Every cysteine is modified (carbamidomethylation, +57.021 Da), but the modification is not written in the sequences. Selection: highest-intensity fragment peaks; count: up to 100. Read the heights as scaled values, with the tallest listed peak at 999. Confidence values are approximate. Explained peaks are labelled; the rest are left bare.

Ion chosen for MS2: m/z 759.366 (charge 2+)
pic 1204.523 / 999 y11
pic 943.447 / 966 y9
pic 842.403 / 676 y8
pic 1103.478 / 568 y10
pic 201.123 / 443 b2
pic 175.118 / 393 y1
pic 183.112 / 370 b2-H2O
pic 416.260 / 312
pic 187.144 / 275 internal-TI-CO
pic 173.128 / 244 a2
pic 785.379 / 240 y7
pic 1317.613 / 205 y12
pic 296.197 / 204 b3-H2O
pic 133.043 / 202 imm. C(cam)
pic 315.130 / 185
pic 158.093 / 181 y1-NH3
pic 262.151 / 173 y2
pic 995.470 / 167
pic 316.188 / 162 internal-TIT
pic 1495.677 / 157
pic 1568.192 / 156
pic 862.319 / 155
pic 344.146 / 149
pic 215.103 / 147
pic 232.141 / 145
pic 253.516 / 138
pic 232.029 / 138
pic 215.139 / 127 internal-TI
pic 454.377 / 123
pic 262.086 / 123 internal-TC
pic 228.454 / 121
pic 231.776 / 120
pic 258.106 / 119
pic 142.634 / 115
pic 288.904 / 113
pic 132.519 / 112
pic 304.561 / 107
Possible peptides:
- VTITCTGSSSYVSR 99%
Chemical formula: C62H104N18O24S; Share of listed intensity explained: 70%; Bonds covered: 8 of 13

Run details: Enzyme used for proteolysis: trypsin. Acquisition was done on Q Exactive.